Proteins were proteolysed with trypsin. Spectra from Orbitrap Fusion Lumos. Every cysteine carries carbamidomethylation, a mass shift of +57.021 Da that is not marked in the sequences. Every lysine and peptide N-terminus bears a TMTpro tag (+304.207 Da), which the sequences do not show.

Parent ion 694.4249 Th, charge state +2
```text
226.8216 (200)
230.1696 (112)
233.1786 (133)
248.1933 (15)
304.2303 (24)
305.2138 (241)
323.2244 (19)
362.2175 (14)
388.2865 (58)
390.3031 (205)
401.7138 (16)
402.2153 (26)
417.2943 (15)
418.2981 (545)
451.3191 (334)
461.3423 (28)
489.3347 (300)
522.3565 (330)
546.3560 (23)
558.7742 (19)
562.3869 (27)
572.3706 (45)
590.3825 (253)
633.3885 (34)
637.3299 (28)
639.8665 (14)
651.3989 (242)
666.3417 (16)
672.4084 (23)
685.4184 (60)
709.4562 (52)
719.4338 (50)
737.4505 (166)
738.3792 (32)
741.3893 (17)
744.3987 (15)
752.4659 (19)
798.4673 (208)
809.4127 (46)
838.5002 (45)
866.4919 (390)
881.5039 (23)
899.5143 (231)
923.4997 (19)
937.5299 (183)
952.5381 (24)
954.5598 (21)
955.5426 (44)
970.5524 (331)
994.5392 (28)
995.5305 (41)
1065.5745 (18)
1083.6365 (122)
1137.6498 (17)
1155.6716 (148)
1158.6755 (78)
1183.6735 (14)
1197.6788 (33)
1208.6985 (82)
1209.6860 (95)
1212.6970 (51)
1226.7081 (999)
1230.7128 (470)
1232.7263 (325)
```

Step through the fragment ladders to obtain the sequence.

With a charge of 2+, the precursor at m/z 694.4249 amounts to 1386.835 Da as a neutral molecule.

y ladder as read from the C-terminus, with water plus a proton (19.018) as the base:
y1 451.3191: +432.3013 = K(+304.21)
y2 522.3565: +71.0374 = A
y3 651.3989: +129.0424 = E
y4 798.4673: +147.0684 = F
y5 899.5143: +101.0470 = T
y6 970.5524: +71.0381 = A
Final y -> MH+: 417.29 = L/I with the terminal +304.21

b ladder, starting at 1.007 for a proton, read from the N-terminus:
b1 418.2981: +417.2908 = L/I with the terminal +304.21
b2 489.3347: +71.0366 = A
b3 590.3825: +101.0478 = T
b4 737.4505: +147.0680 = F
b5 866.4919: +129.0414 = E
b6 937.5299: +71.0380 = A
Last b ion to MH+ minus water: 432.30 = K(+304.21)

The peptide LATFEAK is the match, with a theoretical mass of 1386.837 Da. The mass differences alone cannot distinguish L from I.

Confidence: 99%
Peak identities: 305.21 -> whole tag, 390.30 -> a1, 418.30 -> b1, 451.32 -> y1, 461.34 -> a2, 489.33 -> b2, 522.36 -> y2, 562.39 -> a3, 572.37 -> b3-H2O, 590.38 -> b3, 633.39 -> y3-H2O, 651.40 -> y3, 685.42 -> precursor-H2O^2, 709.46 -> a4, 719.43 -> b4-H2O, 737.45 -> b4, 798.47 -> y4, 838.50 -> a5, 866.49 -> b5, 881.50 -> y5-H2O, 899.51 -> y5, 937.53 -> b6, 952.54 -> y6-H2O, 970.55 -> y6